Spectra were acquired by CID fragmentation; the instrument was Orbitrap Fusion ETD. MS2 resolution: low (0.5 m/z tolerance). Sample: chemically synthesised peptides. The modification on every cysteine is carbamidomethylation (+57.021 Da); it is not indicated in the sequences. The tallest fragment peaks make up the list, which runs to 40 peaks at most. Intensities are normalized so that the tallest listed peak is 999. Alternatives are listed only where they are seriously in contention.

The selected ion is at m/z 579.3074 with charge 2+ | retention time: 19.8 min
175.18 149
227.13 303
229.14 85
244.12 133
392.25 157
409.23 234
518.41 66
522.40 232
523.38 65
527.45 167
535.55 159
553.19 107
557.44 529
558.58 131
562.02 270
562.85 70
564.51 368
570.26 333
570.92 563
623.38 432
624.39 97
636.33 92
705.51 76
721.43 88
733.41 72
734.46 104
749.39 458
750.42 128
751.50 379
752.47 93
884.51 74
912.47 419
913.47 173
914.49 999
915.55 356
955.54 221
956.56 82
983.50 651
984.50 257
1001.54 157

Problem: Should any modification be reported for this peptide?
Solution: The answer is no.

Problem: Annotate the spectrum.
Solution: y1 (175.18); b2-NH3 (227.13); y2-NH3 (229.14); b2 (244.12); y3-NH3 (392.25); y3 (409.23); b4-NH3 (518.41); y4 (522.40); y4 13C (523.38); parent-H2O^2 (570.26); y5 (623.38); y5 13C (624.39); b5 (636.33); a6 (721.43); y6-H2O (733.41); y6-NH3 (734.46); b6 (749.39); b6 13C (750.42); y6 (751.50); y6 13C (752.47); a7 (884.51); b7 (912.47); b7 13C (913.47); y7 (914.49); y7 13C (915.55); a8 (955.54); b8 (983.50); b8 13C (984.50)

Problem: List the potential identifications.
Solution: SRYQTLYAR
Match confidence: confident
Could also be: none close

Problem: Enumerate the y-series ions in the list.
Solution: y1, y3, y4, y5, y6 and y7.

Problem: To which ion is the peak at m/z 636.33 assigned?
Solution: The ion b5 accounts for m/z 636.33: the first 5 residues (SRYQT), charge 1+.